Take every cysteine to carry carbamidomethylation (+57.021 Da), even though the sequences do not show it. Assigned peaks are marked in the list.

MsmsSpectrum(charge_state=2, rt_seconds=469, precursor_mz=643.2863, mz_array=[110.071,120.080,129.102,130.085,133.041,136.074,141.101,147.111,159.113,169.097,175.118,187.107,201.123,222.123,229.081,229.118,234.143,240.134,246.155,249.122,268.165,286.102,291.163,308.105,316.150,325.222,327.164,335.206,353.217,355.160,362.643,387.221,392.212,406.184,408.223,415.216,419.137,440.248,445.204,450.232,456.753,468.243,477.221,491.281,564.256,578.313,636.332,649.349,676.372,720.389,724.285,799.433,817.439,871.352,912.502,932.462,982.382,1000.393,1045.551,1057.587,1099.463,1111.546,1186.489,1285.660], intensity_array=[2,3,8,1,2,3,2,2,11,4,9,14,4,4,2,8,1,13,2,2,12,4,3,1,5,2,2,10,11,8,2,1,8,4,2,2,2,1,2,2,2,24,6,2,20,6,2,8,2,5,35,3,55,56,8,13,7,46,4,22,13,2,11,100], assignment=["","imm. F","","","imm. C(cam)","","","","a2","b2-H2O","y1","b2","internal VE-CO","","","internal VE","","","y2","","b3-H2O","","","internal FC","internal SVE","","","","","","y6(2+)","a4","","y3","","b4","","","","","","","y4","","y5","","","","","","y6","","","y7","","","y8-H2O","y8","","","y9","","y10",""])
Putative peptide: VSVEFCSACAR
Est. probability: 0.99
Theoretical neutral mass: 1284.5591 Da
Bond coverage: 10 of 10
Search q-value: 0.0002
Measured neutral mass: 1284.558 Da
Residues whose order the peaks leave open: none

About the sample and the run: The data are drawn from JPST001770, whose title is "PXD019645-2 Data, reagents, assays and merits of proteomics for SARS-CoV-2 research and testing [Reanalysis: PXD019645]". The peptides come from proteins digested with trypsin. Which instrument? Orbitrap Fusion Lumos.